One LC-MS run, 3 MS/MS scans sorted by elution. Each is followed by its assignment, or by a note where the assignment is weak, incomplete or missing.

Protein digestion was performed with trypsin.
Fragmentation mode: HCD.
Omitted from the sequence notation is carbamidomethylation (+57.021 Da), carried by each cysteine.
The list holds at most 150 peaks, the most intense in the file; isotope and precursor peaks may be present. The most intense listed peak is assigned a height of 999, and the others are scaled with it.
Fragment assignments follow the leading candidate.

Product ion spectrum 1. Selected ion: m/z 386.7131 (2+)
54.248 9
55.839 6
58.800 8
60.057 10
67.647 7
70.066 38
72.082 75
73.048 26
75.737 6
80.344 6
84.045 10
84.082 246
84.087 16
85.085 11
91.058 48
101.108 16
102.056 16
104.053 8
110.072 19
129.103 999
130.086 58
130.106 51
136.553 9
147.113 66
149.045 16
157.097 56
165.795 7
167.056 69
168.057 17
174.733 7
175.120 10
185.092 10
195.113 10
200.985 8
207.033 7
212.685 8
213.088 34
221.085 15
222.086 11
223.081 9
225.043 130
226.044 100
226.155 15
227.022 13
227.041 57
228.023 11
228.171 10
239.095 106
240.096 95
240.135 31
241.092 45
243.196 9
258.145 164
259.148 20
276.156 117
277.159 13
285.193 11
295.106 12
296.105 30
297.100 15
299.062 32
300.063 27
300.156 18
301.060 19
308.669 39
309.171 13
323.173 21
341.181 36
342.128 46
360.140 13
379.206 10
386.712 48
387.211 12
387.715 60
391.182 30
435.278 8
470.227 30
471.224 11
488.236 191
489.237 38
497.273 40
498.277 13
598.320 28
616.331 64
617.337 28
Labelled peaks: imm P at 70.07 | imm V at 72.08 | imm E-H2O at 84.05 | imm K-NH3 at 84.08 | imm K-NH3 13C at 85.09 | imm K at 101.11 | imm E at 102.06 | a2 at 129.10 | y1-NH3 at 130.09 | a2 13C at 130.11 | y1 at 147.11 | b2 at 157.10 | int. PD-CO at 185.09 | int. PD at 213.09 | int. KP at 226.16 | int. VK at 228.17 | b5-H2O++ at 240.14 | y2-H2O at 258.15 | y2-H2O 13C at 259.15 | y2 at 276.16 | y2 13C at 277.16 | b3 at 285.19 | y5-NH3++ at 300.16 | y5++ at 308.67 | y5++ 13C at 309.17 | int. KPD at 341.18 | int. PDE at 342.13 | parent++ at 386.71 | parent++ 13C at 387.21 | y3 at 391.18 | y4-H2O at 470.23 | y4 at 488.24 | y4 13C at 489.24 | b5 at 497.27 | b5 13C at 498.28 | y5-H2O at 598.32 | y5 at 616.33 | y5 13C at 617.34
Leading candidate: GVKPDEK (confidence 0.95)
Modified residues: none
Formula: C33H57N9O12
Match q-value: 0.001

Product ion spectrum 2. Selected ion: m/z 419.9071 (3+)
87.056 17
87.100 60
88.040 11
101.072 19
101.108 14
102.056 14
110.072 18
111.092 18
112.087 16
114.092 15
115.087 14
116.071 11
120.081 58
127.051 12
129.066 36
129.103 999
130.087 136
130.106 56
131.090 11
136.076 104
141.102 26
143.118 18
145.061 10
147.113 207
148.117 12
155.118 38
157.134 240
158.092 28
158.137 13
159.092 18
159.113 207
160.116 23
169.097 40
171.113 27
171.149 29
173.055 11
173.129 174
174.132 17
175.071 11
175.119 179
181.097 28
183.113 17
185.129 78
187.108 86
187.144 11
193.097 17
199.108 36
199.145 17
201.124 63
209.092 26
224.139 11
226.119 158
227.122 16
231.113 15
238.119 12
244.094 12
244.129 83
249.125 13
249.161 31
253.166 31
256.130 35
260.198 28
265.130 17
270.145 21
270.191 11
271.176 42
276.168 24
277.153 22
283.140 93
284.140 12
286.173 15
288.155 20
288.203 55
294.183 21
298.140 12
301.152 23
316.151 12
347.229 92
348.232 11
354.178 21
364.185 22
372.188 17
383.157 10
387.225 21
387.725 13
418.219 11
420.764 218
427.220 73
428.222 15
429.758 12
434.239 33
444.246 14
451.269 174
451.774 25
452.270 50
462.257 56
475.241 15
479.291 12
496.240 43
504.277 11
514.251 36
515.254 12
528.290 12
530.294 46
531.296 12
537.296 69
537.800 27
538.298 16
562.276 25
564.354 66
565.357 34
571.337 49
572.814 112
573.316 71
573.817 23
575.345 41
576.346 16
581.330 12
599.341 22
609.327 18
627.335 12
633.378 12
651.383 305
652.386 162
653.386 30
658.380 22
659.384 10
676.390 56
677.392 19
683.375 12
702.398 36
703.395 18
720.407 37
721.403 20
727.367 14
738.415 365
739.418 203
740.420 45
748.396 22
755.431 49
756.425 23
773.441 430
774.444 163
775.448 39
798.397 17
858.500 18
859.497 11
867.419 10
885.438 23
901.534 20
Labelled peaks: imm D at 88.04 | imm K at 101.11 | y1-H2O at 129.10 | y1-NH3 at 130.09 | y1-H2O 13C at 130.11 | y1-NH3 13C at 131.09 | y1 at 147.11 | y1 13C at 148.12 | a2 at 157.13 | a2 13C at 158.14 | b2 at 185.13 | b3-H2O at 224.14 | int. AGD at 244.09 | y2 at 260.20 | int. LDS-H2O at 298.14 | int. GDK at 301.15 | int. LDS at 316.15 | y3 at 347.23 | y3 13C at 348.23 | int. AGDK at 372.19 | y7++ at 387.23 | y7++ 13C at 387.73 | int. PTLD at 427.22 | int. PTLD 13C at 428.22 | y4-H2O at 444.25 | y8++ at 451.27 | y8++ 13C at 451.77 | y4 at 462.26 | int. PTLDS at 514.25 | int. PTLDS 13C at 515.25 | y10-H2O++ at 528.29 | y10++ at 537.30 | y10++ 13C at 537.80 | y10++ 13C2 at 538.30 | y11++ at 572.81 | y11++ 13C at 573.32 | y11++ 13C2 at 573.82 | y5 at 575.35 | y5 13C at 576.35 | int. PTLDSL at 627.34 | y6-H2O at 658.38 | y6-H2O 13C at 659.38 | y6 at 676.39 | y6 13C at 677.39 | b7 at 683.38 | y7-H2O at 755.43 | y7 at 773.44 | y7 13C at 774.44 | y7 13C2 at 775.45 | y8 at 901.53
Leading candidate: LAGDKPTLDSLK (confidence 0.99)
Modified residues: none
Formula: C55H96N14O19
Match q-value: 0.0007

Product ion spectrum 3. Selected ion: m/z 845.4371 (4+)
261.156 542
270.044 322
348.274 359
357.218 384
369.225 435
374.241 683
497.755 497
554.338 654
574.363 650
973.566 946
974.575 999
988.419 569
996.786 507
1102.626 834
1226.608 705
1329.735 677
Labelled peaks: y2 at 261.16 | y3-NH3 at 357.22 | y3 at 374.24 | b5 at 554.34 | y5 at 574.36 | y9 at 973.57 | y9 13C at 974.58 | y10 at 1102.63 | y12 at 1329.74
Leading candidate: VINNLDGTTTVNMNGGFDIANLEGTLQSLLNK via the M+2 peak (confidence 0.50) / VINNLDGTTTVNMN[+0.9840]GGFDIANLEGTLQSLLNK via the M+1 peak (confidence 0.05) / anything else (confidence 0.45)